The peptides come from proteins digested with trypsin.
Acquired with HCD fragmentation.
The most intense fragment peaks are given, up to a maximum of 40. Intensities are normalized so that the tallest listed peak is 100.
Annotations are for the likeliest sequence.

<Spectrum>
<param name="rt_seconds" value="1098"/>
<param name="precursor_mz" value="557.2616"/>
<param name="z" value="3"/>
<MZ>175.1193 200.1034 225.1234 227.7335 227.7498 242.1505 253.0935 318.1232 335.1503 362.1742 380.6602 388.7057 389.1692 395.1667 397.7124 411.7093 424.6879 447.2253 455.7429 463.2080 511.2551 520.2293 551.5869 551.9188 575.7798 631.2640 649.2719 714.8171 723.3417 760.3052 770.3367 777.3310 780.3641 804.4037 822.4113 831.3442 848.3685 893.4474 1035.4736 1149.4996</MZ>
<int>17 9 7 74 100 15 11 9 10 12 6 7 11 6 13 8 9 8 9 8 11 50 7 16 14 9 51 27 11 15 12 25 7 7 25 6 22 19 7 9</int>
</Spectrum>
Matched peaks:
  175.1193 y1
  200.1034 QA internal
  225.1234 b2-NH3
  242.1505 b2
  253.0935 HD internal
  318.1232 y2-NH3
  335.1503 y2
  362.1742 b7 2+
  380.6602 y6-NH3 2+
  389.1692 y6 2+
  395.1667 AAHD internal
  411.7093 b8 2+
  424.6879 y7 2+
  447.2253 b9 2+
  463.2080 y3
  511.2551 b10 2+
  520.2293 y4
  551.5869 parent-NH3 3+
  575.7798 b11 2+
  631.2640 y5-H2O
  649.2719 y5
  714.8171 y13 2+
  723.3417 b7
  760.3052 y6-NH3
  770.3367 y14-NH3 2+
  777.3310 y6
  804.4037 b8-H2O
  822.4113 b8
  831.3442 y7-NH3
  848.3685 y7
  893.4474 b9
  1149.4996 y10
Top candidate: IQAAHDSVAQEGQC[+57.0215]R 0.99
Formula: C66H108N24O25S
Calculated mass: 1668.7638 Da
Precursor mass error: -0.5 ppm
Precursor neutral mass: 1668.763 Da
Termini: one end was not made by the enzyme
Order not shown by the fragments: I1-Q2, A3-H5, D6-S7